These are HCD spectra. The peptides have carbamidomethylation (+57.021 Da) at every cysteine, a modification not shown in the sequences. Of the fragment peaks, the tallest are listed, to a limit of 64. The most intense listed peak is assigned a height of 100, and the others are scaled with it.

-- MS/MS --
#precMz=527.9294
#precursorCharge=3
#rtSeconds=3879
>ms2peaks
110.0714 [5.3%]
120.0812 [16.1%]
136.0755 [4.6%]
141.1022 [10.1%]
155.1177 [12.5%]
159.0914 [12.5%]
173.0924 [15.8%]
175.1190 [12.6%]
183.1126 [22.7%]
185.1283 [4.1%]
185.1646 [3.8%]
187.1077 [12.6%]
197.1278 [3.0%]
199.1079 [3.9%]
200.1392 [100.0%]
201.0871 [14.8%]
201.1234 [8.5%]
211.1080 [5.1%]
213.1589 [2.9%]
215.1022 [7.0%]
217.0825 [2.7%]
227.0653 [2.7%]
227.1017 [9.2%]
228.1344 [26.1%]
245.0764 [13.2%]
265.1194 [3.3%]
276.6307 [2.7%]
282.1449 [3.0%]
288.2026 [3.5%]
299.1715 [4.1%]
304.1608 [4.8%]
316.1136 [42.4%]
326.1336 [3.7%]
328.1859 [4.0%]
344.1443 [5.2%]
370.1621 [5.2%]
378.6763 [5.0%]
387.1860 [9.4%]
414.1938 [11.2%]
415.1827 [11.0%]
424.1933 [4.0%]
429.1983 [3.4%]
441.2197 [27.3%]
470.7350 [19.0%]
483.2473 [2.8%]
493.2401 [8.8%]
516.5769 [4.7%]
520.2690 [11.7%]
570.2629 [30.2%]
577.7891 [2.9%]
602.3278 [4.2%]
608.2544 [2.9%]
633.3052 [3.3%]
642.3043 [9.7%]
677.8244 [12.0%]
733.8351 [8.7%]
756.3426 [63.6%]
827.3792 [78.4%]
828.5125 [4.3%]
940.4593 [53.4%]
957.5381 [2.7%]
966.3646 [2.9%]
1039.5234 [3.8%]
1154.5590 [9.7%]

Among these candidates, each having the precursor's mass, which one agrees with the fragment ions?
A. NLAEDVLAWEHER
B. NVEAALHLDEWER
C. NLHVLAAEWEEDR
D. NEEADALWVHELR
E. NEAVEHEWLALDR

(A)
Match counts for b and y ions: 18 for A, 4 for B, 3 for C, 2 for D and 4 for E.

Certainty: 99%
Assignments: {"175.1190": "y1", "304.1608": "y2", "441.2197": "y3", "570.2629": "y4", "756.3426": "y5", "378.6763": "y5++", "827.3792": "y6", "414.1938": "y6++", "940.4593": "y7", "470.7350": "y7++", "1039.5234": "y8", "520.2690": "y8++", "1154.5590": "y9", "577.7891": "y9++", "677.8244": "y11++", "228.1344": "b2", "299.1715": "b3", "642.3043": "b6", "424.1933": "y3-NH3", "276.6307": "y4-H2O++", "370.1621": "y5-NH3++", "633.3052": "y10-H2O++", "211.1080": "b2-NH3", "282.1449": "b3-NH3", "200.1392": "a2", "173.0924": "internal-AE-CO", "185.1283": "internal-LA", "185.1646": "internal-VL-CO", "187.1077": "internal-DV-CO", "201.0871": "internal-AE", "213.1589": "internal-VL", "215.1022": "internal-DV", "217.0825": "internal-ED-CO", "227.0653": "internal-ED-H2O", "245.0764": "internal-ED", "316.1136": "internal-AED", "326.1336": "internal-EDV-H2O", "328.1859": "internal-DVL", "344.1443": "internal-EDV", "415.1827": "internal-AEDV", "429.1983": "internal-LAED", "110.0714": "Imm-H", "159.0914": "Imm-W"}